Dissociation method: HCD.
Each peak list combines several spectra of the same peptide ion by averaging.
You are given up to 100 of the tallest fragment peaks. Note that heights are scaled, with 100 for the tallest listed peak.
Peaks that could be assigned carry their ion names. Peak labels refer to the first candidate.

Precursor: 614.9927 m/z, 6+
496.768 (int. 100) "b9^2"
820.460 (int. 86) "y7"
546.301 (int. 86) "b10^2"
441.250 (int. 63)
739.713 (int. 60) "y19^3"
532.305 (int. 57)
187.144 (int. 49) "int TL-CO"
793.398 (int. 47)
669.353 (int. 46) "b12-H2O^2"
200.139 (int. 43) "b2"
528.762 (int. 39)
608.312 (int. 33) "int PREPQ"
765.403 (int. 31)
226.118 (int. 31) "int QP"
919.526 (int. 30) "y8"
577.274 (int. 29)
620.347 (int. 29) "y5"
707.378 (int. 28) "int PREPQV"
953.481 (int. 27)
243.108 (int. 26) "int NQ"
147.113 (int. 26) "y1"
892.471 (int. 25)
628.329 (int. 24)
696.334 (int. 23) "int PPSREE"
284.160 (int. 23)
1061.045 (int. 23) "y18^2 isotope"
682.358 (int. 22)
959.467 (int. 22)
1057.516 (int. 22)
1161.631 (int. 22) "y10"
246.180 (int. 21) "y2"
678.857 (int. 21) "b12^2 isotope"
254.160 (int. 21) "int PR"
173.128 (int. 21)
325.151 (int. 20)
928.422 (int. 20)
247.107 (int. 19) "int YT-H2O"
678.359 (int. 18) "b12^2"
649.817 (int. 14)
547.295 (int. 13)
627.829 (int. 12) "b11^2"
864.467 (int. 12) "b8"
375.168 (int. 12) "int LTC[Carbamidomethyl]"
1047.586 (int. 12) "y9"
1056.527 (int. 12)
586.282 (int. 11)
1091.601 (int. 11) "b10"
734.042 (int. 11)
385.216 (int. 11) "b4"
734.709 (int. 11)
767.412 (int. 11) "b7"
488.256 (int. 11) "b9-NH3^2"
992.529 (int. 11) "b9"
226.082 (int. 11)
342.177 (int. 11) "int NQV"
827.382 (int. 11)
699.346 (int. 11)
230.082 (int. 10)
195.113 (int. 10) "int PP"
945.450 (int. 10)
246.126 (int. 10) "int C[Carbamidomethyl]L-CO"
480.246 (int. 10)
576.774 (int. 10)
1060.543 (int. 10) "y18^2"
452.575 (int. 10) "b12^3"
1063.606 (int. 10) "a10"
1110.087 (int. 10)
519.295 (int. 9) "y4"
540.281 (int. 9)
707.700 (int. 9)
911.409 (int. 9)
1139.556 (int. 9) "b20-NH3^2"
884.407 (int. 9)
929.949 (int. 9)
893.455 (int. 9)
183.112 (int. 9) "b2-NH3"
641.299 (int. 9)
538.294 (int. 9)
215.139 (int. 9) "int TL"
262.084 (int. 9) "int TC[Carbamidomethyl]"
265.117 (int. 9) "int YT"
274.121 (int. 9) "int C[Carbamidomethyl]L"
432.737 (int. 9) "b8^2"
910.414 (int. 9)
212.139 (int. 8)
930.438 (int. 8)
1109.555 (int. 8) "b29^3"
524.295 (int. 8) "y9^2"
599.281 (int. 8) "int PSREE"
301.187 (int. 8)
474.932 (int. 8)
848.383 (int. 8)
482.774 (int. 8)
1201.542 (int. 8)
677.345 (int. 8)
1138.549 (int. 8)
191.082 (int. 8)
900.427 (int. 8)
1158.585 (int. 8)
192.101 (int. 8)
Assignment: AKGQPREPQVYTLPPSREEMTKNQVSLTC[Carbamidomethyl]LVK
Probability: 99%
Mods: carbamidomethylation on C29
Matched intensity: 57%